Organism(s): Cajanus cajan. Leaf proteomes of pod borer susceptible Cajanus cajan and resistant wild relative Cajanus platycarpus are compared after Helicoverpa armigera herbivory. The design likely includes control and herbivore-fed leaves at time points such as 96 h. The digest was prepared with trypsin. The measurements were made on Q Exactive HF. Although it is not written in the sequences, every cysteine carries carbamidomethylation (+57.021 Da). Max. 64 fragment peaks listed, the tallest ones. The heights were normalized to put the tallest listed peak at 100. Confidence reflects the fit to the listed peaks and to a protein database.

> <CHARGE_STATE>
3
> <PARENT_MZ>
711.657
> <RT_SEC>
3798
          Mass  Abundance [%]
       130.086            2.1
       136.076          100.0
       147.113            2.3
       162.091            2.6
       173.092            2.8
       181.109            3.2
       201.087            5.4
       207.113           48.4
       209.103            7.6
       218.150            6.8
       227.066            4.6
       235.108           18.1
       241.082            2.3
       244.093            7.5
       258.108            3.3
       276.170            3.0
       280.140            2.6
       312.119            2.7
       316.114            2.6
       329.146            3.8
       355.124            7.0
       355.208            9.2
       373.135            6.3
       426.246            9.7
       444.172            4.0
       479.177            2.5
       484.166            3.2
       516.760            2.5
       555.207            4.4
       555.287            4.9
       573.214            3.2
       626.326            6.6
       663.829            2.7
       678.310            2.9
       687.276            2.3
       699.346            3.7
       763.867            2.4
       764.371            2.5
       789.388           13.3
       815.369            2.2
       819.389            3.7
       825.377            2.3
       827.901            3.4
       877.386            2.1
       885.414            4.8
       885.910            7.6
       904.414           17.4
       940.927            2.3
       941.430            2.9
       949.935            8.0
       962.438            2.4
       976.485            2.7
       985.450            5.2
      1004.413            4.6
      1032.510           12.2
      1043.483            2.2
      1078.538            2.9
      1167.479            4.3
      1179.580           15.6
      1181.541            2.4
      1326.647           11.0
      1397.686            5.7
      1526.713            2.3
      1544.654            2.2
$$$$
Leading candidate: YAEDQEAFFKDYAEAHAK, 0.99
Theoretical neutral mass: 2131.9487 Da
Cleavages seen: 17 of 17
Protein: L-ascorbate peroxidase (KK1_003177, A0A151SQ14)
Species: Cajanus cajan
Precursor neutral mass: 2131.949 Da
Order not shown by the fragments: none
Peaks accounted for: y1-NH3 = 130.086, imm. Y = 136.076, y1 = 147.113, internal AE-CO = 173.092, internal AH-CO = 181.109, internal AE = 201.087, a2 = 207.113, internal AH = 209.103, y2 = 218.150, b2 = 235.108, internal DQ = 244.093, internal QE = 258.108, internal FK = 276.170, internal AHA = 280.140, internal AED = 316.114, internal QEA = 329.146, internal EDQ-H2O = 355.124, y3 = 355.208, internal EDQ = 373.135, y4 = 426.246, internal AEDQ = 444.172, b4 = 479.177, y9(2+) = 516.760, y5 = 555.287, y6 = 626.326, y11(2+) = 663.829, y12(2+) = 699.346, y13(2+) = 763.867, y13(2+) M+1 = 764.371, y7 = 789.388, y14-NH3(2+) = 819.389, y14(2+) = 827.901, y15(2+) = 885.414, y15(2+) M+1 = 885.910, y8 = 904.414, y16-H2O(2+) = 940.927, y16-H2O(2+) M+1 = 941.430, y16(2+) = 949.935, y17(2+) = 985.450, y9 = 1032.510, y10 = 1179.580, y11 = 1326.647, y12 = 1397.686